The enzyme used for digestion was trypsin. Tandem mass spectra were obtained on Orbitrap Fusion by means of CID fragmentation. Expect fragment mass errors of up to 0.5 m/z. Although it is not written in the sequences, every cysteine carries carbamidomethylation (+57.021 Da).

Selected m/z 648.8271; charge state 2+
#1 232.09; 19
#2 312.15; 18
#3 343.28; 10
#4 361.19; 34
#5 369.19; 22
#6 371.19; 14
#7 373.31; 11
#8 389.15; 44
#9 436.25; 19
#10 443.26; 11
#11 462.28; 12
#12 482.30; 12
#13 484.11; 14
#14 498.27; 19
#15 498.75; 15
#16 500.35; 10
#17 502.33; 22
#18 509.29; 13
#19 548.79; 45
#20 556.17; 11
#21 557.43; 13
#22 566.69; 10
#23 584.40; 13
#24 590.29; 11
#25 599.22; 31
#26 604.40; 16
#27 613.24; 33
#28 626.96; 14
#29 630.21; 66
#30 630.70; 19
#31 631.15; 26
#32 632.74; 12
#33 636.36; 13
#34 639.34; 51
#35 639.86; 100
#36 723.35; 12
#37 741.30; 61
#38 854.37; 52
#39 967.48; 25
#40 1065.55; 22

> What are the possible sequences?
  VTELLQDEHGR (confident, 99%)

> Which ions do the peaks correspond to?
y2 at 232.09 | b3-H2O at 312.15 | y3 at 369.19 | y6++ at 371.19 | b4 at 443.26 | y4 at 498.27 | y9++ at 548.79 | b5 at 556.17 | y10++ at 599.22 | y5 at 613.24 | prec-H2O++ at 639.86 | y6 at 741.30 | y7 at 854.37 | y8 at 967.48 | b9 at 1065.55

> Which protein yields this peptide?
Cytochrome b5 heme-binding domain-containing protein (AB1Y20_001337, A0AB34KB47), residues 708 to 718.

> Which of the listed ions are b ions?
b4, b5 and b9.